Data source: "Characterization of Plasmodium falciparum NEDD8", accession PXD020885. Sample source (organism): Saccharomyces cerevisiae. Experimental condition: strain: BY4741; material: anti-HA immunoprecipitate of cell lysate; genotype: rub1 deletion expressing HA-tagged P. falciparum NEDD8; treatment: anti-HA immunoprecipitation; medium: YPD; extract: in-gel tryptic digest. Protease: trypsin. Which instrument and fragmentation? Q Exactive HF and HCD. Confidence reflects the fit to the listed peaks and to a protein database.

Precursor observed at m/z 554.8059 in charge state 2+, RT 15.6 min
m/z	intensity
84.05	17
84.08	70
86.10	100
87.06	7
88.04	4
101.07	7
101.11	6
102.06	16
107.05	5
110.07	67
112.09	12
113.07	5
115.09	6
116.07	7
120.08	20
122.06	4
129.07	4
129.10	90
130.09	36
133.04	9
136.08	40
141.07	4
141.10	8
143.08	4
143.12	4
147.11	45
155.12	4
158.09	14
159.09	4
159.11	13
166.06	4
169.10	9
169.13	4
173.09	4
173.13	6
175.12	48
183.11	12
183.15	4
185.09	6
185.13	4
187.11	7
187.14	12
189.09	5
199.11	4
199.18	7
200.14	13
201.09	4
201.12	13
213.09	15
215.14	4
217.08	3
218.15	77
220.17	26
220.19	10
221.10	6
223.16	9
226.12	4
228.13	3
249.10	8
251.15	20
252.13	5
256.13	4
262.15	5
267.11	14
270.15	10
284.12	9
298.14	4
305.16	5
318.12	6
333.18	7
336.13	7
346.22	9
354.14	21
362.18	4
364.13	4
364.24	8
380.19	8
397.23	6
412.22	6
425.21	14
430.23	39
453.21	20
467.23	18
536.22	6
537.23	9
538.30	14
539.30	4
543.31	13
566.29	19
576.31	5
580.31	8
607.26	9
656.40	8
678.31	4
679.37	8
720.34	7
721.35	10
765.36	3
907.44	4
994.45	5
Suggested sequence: VSEHLLPDAK
Match probability: 0.99
Modifications: none; Molecular formula: C49H81N13O16; Calculated monoisotopic mass: 1107.5924 Da; Share of listed intensity explained: 60%; Bonds covered: 8 of 9; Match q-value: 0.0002
Assignments: 84.05: imm(E-H2O) | 84.08: imm(K-NH3) | 86.10: imm(L/I) | 88.04: imm(D) | 101.11: imm(K) | 102.06: imm(E) | 110.07: imm(H) | 129.10: y1-H2O | 130.09: y1-NH3 | 147.11: y1 | 159.11: a2 | 169.10: b2-H2O | 187.11: b2 | 200.14: y2-H2O | 201.12: y2-NH3 | 218.15: y2 | 284.12: int(PDA) | 298.14: b3-H2O | 333.18: y3 | 336.13: int(SEH-H2O) | 354.14: int(SEH) | 362.18: int(EHL-H2O) | 364.24: int(HLL) | 380.19: int(EHL) | 397.23: y7^2+ | 412.22: y4-H2O | 425.21: a4 | 430.23: y4 | 453.21: b4 | 467.23: int(SEHL) | 538.30: a5 | 543.31: y5 | 566.29: b5 | 656.40: y6